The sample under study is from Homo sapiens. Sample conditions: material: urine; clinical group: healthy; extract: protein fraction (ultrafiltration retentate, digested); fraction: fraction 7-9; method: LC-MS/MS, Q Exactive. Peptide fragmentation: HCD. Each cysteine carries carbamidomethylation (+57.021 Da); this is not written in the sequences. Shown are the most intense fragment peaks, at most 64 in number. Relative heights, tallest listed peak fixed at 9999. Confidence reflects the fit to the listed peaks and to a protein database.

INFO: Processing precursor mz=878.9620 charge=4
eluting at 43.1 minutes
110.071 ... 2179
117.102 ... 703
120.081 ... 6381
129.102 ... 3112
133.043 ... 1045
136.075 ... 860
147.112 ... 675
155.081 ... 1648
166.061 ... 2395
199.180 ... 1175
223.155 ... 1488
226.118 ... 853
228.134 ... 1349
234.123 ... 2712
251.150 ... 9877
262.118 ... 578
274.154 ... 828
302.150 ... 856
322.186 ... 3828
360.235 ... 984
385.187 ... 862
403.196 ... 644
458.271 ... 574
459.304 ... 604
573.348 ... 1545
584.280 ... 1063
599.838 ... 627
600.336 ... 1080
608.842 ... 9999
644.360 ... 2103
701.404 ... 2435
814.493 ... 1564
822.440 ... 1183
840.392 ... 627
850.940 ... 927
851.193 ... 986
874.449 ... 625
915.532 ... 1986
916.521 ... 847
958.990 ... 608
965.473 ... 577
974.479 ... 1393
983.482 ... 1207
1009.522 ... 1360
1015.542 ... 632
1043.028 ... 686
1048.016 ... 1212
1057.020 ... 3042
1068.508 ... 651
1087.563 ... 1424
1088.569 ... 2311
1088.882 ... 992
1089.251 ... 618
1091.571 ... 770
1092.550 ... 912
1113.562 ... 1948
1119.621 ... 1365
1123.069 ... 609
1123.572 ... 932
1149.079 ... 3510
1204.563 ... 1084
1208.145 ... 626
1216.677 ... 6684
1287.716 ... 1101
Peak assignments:
147.112: y1 +K
360.235: y3 +GR
459.304: y4 +V
573.348: y5 +N
701.404: y6 +Q
814.493: y7 +L
915.532: y8 +T
458.271: y8²⁺
1119.621: y10 +GF
1216.677: y11 +P
608.842: y11²⁺
1287.716: y12 +A
644.360: y12²⁺
251.150: b2 +LH
322.186: b3 +A
584.280: b5 +FD
840.392: b7 +QQ
1068.508: b9 +LD
983.482: b17²⁺
1057.020: b18²⁺ +F
1113.562: b19²⁺ +L
1149.079: b20²⁺ +A
129.102: y1-H2O
599.838: y11-H2O²⁺
958.990: y18-NH3²⁺
974.479: b17-H2O²⁺
1048.016: b18-H2O²⁺
223.155: a2
155.081: PG internal
226.118: APG internal
302.150: PGF internal
403.196: PGFT internal
110.071: immonium H
120.081: immonium F
Candidates, best first:
1. LHAFDQQLDLELRPDSSFLAPGFTLQNVGRK (prob. 0.99)
Modified residues: none
Share of listed intensity explained: 71%
Bonds covered: 17 of 30
Protein: A disintegrin and metalloproteinase with thrombospondin motifs 1 (ADAMTS1, Q9UHI8)
Neutral mass: 3511.819 Da